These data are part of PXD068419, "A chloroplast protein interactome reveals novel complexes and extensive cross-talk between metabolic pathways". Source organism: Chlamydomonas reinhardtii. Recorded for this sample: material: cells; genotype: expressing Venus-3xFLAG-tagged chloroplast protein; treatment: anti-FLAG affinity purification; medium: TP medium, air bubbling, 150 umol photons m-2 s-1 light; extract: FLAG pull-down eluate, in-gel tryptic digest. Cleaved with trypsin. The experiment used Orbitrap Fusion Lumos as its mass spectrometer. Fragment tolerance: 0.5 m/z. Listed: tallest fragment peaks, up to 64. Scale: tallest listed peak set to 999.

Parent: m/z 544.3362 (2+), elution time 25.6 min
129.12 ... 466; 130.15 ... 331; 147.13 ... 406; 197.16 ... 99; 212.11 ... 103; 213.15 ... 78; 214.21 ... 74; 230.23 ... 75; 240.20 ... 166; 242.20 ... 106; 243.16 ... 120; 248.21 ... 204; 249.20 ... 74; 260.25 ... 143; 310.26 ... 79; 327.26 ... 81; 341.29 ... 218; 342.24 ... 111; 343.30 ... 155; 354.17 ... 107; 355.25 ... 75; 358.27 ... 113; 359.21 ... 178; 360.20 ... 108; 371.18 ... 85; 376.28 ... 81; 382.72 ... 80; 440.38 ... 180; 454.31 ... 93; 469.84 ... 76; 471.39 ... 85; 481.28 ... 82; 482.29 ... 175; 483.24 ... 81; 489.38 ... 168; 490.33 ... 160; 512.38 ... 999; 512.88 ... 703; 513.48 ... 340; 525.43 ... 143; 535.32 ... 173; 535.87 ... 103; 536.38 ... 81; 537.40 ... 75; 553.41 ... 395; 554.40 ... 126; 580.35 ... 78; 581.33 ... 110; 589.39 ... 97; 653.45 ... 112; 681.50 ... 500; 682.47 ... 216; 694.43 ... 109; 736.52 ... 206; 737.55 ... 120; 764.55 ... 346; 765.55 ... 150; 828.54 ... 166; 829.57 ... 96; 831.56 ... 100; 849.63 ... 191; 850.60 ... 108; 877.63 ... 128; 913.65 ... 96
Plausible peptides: {"GRLLIQM(ox)LK": "99%"}
PTMs: oxidation on M7
Chemical formula: C48H90N14O12S
Precursor error: -0.4 ppm
Explained intensity: 33%
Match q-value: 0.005
Neutral mass: 1086.658 Da
Matched peaks: 129.12: y1-18 | 147.13: y1 | 197.16: b2-17 | 214.21: b2 | 242.20: y2-18 | 260.25: y2 | 310.26: b3-17 | 327.26: b3 | 440.38: b4 | 525.43: a5 | 535.32: y4 | 553.41: b5 | 554.40: b5 iso1 | 653.45: a6 | 681.50: b6 | 682.47: b6 iso1 | 828.54: b7 | 829.57: b7 iso1 | 913.65: a8